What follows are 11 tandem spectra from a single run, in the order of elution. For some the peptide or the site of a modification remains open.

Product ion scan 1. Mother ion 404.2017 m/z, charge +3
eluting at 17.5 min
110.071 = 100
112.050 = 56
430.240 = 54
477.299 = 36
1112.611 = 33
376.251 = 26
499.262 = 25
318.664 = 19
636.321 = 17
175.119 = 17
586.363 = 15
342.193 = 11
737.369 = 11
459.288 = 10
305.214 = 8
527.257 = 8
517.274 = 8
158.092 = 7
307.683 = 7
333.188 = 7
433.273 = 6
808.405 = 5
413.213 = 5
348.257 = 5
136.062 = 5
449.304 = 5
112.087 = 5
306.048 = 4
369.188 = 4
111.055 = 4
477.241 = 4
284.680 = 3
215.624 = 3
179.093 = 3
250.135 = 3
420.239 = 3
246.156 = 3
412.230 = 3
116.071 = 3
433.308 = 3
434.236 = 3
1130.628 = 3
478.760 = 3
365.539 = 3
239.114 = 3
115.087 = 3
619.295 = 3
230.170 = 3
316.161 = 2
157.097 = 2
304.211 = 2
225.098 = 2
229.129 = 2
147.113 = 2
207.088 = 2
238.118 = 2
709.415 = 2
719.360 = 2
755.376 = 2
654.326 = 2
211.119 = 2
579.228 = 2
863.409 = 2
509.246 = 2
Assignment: (tmtpro)-ATHS(ph)PSAR (0.99)
PTMs: a TMTpro tag on the N-terminus and phosphorylation on S4 | Residues the ladder does not order: none
Labelled peaks:
* 110.071 = imm H
* 112.087 = imm R-NH3
* 158.092 = y1-NH3
* 175.119 = y1
* 211.119 = TH-CO internal
* 215.624 = y4 2+
* 229.129 = y2-NH3
* 239.114 = TH internal
* 246.156 = y2
* 250.135 = y5-H3PO4 2+
* 305.214 = tag ion
* 307.683 = b3 2+
* 316.161 = y3-NH3
* 318.664 = y6-H3PO4 2+
* 333.188 = y3
* 342.193 = b4-H3PO4 2+
* 348.257 = a1
* 369.188 = y7-H3PO4 2+
* 376.251 = b1
* 412.230 = y4-H2O
* 413.213 = y4-NH3
* 430.240 = y4
* 434.236 = b6-H3PO4 2+
* 449.304 = a2
* 459.288 = b2-H2O
* 477.299 = b2
* 499.262 = y5-H3PO4
* 579.228 = y5-H2O
* 586.363 = a3
* 636.321 = y6-H3PO4
* 737.369 = y7-H3PO4

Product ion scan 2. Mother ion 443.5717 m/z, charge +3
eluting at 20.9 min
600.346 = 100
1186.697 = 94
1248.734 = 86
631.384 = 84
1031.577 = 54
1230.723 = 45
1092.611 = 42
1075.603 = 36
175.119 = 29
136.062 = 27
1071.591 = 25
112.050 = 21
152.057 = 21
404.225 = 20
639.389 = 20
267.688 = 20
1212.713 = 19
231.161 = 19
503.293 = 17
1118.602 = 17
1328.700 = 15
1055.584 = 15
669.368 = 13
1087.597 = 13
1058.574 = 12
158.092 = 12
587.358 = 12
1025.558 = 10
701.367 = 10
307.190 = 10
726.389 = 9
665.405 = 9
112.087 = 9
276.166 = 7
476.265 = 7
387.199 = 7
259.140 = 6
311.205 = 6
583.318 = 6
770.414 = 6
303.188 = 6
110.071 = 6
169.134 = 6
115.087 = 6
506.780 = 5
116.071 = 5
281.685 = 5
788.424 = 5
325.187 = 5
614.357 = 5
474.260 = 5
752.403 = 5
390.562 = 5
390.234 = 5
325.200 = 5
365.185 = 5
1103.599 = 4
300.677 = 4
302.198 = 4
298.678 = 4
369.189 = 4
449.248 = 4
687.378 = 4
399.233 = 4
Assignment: (tmtpro)-RTS(ph)PVQTR (0.90); or (tmtpro)-RT(ph)SPVQTR (0.05)
The site of the modification is ambiguous.
PTMs: a TMTpro tag on the N-terminus and phosphorylation on S3 | Residues the ladder does not order: none
Labelled peaks, taking the likeliest candidate:
* 112.087 = imm R-NH3
* 158.092 = y1-NH3
* 175.119 = y1
* 231.161 = b1 2+
* 259.140 = y2-NH3
* 276.166 = y2
* 281.685 = b2 2+
* 300.677 = y5 2+
* 325.187 = PVQ internal
* 365.185 = b3 2+
* 387.199 = y3-NH3
* 404.225 = y3
* 503.293 = y4
* 583.318 = y5-NH3
* 600.346 = y5
* 631.384 = b3-H3PO4
* 669.368 = y6-H3PO4
* 701.367 = a3
* 770.414 = y7-H3PO4
* 1328.700 = parent

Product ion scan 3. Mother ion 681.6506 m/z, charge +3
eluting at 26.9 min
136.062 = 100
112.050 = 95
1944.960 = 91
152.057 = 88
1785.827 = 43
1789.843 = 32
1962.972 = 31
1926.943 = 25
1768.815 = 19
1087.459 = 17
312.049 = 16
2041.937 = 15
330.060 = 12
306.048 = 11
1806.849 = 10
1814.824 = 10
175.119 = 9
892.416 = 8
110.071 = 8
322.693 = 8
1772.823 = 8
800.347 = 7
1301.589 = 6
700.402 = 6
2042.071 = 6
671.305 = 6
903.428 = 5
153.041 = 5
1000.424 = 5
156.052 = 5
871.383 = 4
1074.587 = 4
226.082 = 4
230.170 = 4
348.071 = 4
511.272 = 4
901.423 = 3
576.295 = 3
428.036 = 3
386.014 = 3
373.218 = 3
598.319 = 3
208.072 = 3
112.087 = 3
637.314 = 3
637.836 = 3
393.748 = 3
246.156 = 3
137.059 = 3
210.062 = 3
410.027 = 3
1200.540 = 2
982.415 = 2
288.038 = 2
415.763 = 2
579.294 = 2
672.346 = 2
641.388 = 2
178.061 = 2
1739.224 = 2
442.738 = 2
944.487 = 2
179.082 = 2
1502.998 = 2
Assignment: (tmtpro)-GRGS(ph)TISEAEC(cam)HQAR (0.90)
PTMs: a TMTpro tag on the N-terminus, phosphorylation on S4 and carbamidomethylation on C11 | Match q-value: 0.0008 | Residues the ladder does not order: G1-S4, H12-Q13
Labelled peaks:
* 110.071 = imm H
* 112.087 = imm R-NH3
* 175.119 = y1
* 246.156 = y2
* 322.693 = b4-H3PO4 2+
* 373.218 = b5-H3PO4 2+
* 511.272 = y4
* 637.836 = b10-H3PO4 2+
* 671.305 = y5
* 800.347 = y6
* 871.383 = y7
* 982.415 = y8-H2O
* 1000.424 = y8
* 1074.587 = b8-H3PO4
* 1087.459 = y9
* 1200.540 = y10
* 1301.589 = y11

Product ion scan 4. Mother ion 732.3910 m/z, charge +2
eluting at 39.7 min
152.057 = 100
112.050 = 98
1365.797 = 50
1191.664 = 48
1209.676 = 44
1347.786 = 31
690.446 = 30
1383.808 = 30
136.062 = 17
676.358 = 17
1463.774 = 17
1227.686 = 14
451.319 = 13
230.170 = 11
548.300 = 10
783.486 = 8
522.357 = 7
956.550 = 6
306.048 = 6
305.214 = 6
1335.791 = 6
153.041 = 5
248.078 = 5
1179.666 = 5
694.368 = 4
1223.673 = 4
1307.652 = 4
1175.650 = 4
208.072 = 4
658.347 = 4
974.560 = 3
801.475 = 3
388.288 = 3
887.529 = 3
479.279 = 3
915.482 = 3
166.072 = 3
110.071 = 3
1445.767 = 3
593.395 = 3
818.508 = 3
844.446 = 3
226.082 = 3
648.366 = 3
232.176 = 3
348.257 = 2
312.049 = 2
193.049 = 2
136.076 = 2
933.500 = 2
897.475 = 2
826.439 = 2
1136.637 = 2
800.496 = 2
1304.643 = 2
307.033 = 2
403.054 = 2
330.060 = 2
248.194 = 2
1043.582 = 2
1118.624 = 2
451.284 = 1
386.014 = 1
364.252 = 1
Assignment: (tmtpro)-SSS(ph)QPAAK(tmtpro) (0.95)
PTMs: a TMTpro tag on the N-terminus, phosphorylation on S3 and a TMTpro tag on K8 | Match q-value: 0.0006 | Residues the ladder does not order: S1-S2
Labelled peaks:
* 305.214 = tag ion
* 364.252 = a1
* 451.284 = a2
* 451.319 = y1
* 479.279 = b2
* 522.357 = y2
* 548.300 = b3-H3PO4
* 593.395 = y3
* 676.358 = b4-H3PO4
* 690.446 = y4
* 801.475 = y5-NH3
* 818.508 = y5
* 844.446 = b6-H3PO4
* 887.529 = y6-H3PO4
* 915.482 = b7-H3PO4
* 974.560 = y7-H3PO4
* 1463.774 = parent

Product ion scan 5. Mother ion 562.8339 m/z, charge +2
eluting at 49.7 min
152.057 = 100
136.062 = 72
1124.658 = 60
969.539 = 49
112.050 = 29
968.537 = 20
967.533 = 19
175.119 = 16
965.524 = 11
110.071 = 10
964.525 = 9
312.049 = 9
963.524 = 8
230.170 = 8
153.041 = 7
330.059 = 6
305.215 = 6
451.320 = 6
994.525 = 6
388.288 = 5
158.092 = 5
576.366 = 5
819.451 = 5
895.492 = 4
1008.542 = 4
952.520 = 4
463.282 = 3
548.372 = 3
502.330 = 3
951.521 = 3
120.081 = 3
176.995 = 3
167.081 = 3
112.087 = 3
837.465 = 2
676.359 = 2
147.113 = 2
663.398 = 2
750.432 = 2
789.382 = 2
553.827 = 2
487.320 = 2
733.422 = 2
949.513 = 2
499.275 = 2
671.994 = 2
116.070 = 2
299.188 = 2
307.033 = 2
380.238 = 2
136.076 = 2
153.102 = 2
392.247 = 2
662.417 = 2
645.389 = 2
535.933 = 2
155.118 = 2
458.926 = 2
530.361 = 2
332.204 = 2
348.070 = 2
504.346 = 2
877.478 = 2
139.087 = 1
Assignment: (tmtpro)-SALSSSLR (0.90)
PTMs: a TMTpro tag on the N-terminus | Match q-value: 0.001 | Residues the ladder does not order: none
Labelled peaks:
* 112.087 = imm R-NH3
* 158.092 = y1-NH3
* 175.119 = y1
* 305.215 = tag ion
* 392.247 = b1
* 463.282 = b2
* 548.372 = a3
* 553.827 = parent-H2O 2+
* 576.366 = b3
* 645.389 = b4-H2O
* 663.398 = b4
* 733.422 = y7
* 750.432 = b5
* 819.451 = b6-H2O
* 837.465 = b6
* 1124.658 = parent

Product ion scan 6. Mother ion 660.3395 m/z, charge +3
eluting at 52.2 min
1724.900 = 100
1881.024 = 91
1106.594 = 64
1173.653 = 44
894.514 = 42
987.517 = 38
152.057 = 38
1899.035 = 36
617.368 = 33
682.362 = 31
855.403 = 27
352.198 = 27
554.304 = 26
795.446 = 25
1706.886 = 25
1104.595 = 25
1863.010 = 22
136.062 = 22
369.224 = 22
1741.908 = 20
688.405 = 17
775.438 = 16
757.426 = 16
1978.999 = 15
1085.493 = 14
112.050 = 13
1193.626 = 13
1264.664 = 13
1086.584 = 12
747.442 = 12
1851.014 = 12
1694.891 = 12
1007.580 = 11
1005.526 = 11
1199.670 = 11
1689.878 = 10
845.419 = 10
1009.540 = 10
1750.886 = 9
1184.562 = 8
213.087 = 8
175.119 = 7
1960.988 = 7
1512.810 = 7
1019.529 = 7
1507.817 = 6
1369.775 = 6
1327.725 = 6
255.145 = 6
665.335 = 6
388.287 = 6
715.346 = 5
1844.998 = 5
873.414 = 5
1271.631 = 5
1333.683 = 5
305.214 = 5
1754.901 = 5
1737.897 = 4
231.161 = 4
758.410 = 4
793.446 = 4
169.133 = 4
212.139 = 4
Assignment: (tmtpro)-RSS(ph)ASPDVLQGQPPR (0.75); or (tmtpro)-RS(ph)SASPDVLQGQPPR (0.25)
The site of the modification is ambiguous.
Labelled peaks, taking the likeliest candidate:
* 175.119 = y1
* 213.087 = PD internal
* 231.161 = b1 2+
* 255.145 = y2-NH3
* 305.214 = tag ion
* 352.198 = y3-NH3
* 369.224 = y3
* 554.304 = y5
* 617.368 = b3-H3PO4
* 665.335 = y6-NH3
* 682.362 = y6
* 688.405 = b4-H3PO4
* 715.346 = b3
* 775.438 = b5-H3PO4
* 795.446 = y7
* 845.419 = b13-H2O 2+
* 855.403 = b5-H2O
* 873.414 = b5
* 894.514 = y8
* 987.517 = b7-H3PO4
* 1009.540 = y9
* 1085.493 = b7
* 1086.584 = b8-H3PO4
* 1106.594 = y10
* 1184.562 = b8
* 1193.626 = y11
* 1199.670 = b9-H3PO4
* 1264.664 = y12
* 1327.725 = b10-H3PO4
* 1333.683 = y13-H3PO4
* 1512.810 = b12-H3PO4
* 1978.999 = parent

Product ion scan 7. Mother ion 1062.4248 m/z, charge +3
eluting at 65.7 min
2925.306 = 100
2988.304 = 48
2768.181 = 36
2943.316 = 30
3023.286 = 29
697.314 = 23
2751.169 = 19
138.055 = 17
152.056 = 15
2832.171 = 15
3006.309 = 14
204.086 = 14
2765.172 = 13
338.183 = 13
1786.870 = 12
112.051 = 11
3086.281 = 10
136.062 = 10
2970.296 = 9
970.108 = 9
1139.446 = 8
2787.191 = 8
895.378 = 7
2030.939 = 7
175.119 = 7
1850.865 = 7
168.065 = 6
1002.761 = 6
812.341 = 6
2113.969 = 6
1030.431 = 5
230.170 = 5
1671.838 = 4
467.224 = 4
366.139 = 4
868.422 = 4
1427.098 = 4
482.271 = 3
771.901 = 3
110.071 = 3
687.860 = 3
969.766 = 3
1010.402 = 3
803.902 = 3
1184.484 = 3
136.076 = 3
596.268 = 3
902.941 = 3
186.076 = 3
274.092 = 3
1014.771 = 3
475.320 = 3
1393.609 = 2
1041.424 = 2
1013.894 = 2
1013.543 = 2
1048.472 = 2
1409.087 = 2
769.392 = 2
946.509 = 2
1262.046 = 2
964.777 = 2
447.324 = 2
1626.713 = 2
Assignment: (tmtpro)-GLM(ox)AGGRPEGQYS(ph)EDEDT(ph)DTEEYR (0.99)
PTMs: a TMTpro tag on the N-terminus, oxidation on M3, phosphorylation on S13 and phosphorylation on T18 | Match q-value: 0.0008 | Residues the ladder does not order: G1-L2, M3-R7, P8-Q11, S13-T18
Labelled peaks:
* 136.076 = imm Y
* 175.119 = y1
* 338.183 = y2
* 447.324 = a2
* 467.224 = y3
* 475.320 = b2
* 482.271 = b7 2+
* 596.268 = y4
* 687.860 = b11 2+
* 697.314 = y5
* 769.392 = b12 2+
* 803.902 = b13-H3PO4 2+
* 812.341 = y6
* 868.422 = b14-H3PO4 2+
* 895.378 = y7-H3PO4
* 946.509 = b7-NH3
* 1010.402 = y8-H3PO4
* 1139.446 = y9-H3PO4
* 1850.865 = b15-H3PO4

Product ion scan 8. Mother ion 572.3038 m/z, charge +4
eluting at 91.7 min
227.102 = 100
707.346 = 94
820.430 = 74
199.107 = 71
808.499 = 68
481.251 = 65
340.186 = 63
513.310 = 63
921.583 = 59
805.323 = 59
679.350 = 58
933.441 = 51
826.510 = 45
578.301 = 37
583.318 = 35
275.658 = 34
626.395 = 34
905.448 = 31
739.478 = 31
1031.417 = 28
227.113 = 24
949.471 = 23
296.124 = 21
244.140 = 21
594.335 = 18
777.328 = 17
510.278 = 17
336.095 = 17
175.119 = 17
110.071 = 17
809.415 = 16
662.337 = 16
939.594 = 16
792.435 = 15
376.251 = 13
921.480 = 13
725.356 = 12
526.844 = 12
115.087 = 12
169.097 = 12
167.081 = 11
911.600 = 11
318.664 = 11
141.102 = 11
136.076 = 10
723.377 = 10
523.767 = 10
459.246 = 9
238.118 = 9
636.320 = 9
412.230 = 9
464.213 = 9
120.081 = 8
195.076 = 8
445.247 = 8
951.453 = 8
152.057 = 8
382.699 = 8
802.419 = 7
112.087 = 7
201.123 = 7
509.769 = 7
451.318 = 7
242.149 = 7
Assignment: (tmtpro)-AHLLSLLQQAETS(ph)PTHR (0.80); or (tmtpro)-AHLLSLLQQAET(ph)SPTHR (0.15)
The site of the modification is ambiguous.
Labelled peaks, taking the likeliest candidate:
* 110.071 = imm H
* 112.087 = imm R-NH3
* 175.119 = y1
* 376.251 = b1
* 510.278 = y4
* 513.310 = b2
* 526.844 = b7 2+
* 626.395 = b3
* 739.478 = b4
* 808.499 = b5-H2O
* 826.510 = b5
* 911.600 = a6
* 921.583 = b6-H2O
* 939.594 = b6

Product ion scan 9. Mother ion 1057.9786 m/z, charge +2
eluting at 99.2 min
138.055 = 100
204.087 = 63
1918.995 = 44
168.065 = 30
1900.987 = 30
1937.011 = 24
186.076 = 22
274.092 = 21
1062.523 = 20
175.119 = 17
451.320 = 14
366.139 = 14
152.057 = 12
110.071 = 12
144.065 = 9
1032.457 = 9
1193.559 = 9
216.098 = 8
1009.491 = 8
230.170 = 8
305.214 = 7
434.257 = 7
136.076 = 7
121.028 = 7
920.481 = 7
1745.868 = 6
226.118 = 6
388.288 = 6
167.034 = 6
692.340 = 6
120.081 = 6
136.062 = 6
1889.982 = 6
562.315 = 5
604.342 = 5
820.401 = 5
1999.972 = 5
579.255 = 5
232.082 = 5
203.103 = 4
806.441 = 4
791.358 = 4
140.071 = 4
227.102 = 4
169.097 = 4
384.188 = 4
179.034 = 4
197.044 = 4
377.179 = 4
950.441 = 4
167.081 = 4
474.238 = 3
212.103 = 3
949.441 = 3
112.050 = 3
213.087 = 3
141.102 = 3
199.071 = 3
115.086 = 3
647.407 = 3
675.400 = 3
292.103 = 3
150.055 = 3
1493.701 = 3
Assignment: (tmtpro)-EQLMNS(ph)SLGS(ph)GTASLR (0.35); or (tmtpro)-EQLMNS(ph)S(ph)LGSGTASLR (0.25); or (tmtpro)-EQLMNSS(ph)LGS(ph)GTASLR (0.25); or anything else (0.15)
The site of the modification is ambiguous.
Labelled peaks, taking the likeliest candidate:
* 175.119 = y1
* 305.214 = tag ion
* 434.257 = b1
* 562.315 = b2
* 604.342 = y6
* 647.407 = a3
* 675.400 = b3
* 806.441 = b4
* 920.481 = b5

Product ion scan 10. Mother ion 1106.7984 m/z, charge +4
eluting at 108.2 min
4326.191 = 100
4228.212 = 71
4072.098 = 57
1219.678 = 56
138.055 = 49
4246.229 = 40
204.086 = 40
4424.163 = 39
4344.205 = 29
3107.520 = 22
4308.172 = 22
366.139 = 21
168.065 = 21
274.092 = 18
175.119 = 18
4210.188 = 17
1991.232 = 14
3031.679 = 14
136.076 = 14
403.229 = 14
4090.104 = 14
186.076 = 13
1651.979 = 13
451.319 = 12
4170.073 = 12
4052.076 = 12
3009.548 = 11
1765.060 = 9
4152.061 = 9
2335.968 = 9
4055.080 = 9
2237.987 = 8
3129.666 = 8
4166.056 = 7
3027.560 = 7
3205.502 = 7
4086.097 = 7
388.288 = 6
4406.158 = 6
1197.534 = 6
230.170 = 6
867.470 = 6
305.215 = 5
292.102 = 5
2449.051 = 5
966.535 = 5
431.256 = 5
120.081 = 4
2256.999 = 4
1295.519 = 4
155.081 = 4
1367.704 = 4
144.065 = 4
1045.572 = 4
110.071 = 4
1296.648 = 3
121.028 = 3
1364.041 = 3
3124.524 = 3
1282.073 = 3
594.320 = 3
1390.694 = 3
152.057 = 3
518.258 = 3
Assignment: (tmtpro)-GS(ph)YMEVEDNRS(ph)QVETEDLILK(tmtpro)PGVVHVIDIDR (0.55); or (tmtpro)-GS(ph)YMEVEDNRSQVET(ph)EDLILK(tmtpro)PGVVHVIDIDR (0.30)
The site of the modification is ambiguous.
Labelled peaks, taking the likeliest candidate:
* 110.071 = imm H
* 136.076 = imm Y
* 175.119 = y1
* 305.215 = tag ion
* 403.229 = y3
* 431.256 = b2-H3PO4
* 518.258 = y4
* 594.320 = b3-H3PO4
* 867.470 = y7
* 966.535 = y8
* 1197.534 = b8-H3PO4
* 1219.678 = y11
* 1295.519 = b8
* 1651.979 = y12
* 1765.060 = y13
* 1991.232 = y15
* 2335.968 = b17-H3PO4
* 2449.051 = b18-H3PO4
* 3031.679 = y24-H3PO4
* 3107.520 = b21-H3PO4
* 3129.666 = y24
* 3205.502 = b21
* 4152.061 = b31-H3PO4
* 4424.163 = parent

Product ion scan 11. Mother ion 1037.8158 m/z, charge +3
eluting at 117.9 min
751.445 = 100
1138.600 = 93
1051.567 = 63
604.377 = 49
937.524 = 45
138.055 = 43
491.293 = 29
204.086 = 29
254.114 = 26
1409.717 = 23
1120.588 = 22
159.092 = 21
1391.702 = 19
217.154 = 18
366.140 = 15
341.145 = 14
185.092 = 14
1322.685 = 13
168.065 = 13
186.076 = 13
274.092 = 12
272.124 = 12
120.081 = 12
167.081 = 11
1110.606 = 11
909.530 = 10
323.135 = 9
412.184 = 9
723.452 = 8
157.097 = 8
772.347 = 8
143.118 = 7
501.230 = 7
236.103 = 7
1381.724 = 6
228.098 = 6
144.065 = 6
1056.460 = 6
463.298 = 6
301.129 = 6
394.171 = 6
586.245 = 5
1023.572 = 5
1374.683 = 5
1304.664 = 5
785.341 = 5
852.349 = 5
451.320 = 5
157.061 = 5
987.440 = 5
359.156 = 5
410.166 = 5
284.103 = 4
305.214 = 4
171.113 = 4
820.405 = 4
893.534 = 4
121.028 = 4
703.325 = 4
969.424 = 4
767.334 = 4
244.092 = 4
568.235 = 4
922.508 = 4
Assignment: (tmtpro)-WLFWNSPSSPSSSAAGSAS(ph)PSSSSSAVV (0.55); or (tmtpro)-WLFWNSPSSPSSSAAGS(ph)ASPSSSSSAVV (0.10); or (tmtpro)-WLFWNSPSSPSSS(ph)AAGSASPSSSSSAVV (0.05); or (tmtpro)-WLFWNSPSSPSS(ph)SAAGSASPSSSSSAVV (0.05); or anything else (0.25)
The site of the modification is ambiguous.
Labelled peaks, taking the likeliest candidate:
* 120.081 = imm F
* 143.118 = AV-CO internal
* 157.097 = SP-CO internal
* 159.092 = imm W
* 167.081 = SP-H2O internal
* 171.113 = AV internal
* 185.092 = SP internal
* 217.154 = y2
* 254.114 = SPS-H2O internal
* 272.124 = SPS internal
* 301.129 = WN internal
* 305.214 = tag ion
* 359.156 = SPSS internal
* 463.298 = a1
* 491.293 = b1
* 501.230 = PSSSAA internal
* 604.377 = b2
* 723.452 = a3
* 751.445 = b3
* 820.405 = y9
* 909.530 = a4
* 937.524 = b4
* 1023.572 = a5
* 1051.567 = b5
* 1110.606 = a6
* 1120.588 = b6-H2O
* 1138.600 = b6
* 1304.664 = b8-H2O
* 1322.685 = b8
* 1381.724 = a9
* 1391.702 = b9-H2O
* 1409.717 = b9

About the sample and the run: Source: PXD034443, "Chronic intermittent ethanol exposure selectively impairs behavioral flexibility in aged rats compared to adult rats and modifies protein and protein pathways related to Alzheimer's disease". Taxon: Rattus norvegicus. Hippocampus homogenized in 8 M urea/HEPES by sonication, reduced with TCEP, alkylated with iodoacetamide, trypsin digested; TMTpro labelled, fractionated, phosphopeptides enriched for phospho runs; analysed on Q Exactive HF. Conditions of this sample: material: hippocampus; time: young adult (8 weeks old at start); extract: phosphopeptide enrichment; tmt mix: ethanol gavage and water gavage rats; fraction: 10. The digest was prepared with trypsin. What were the spectra measured on? Q Exactive HF.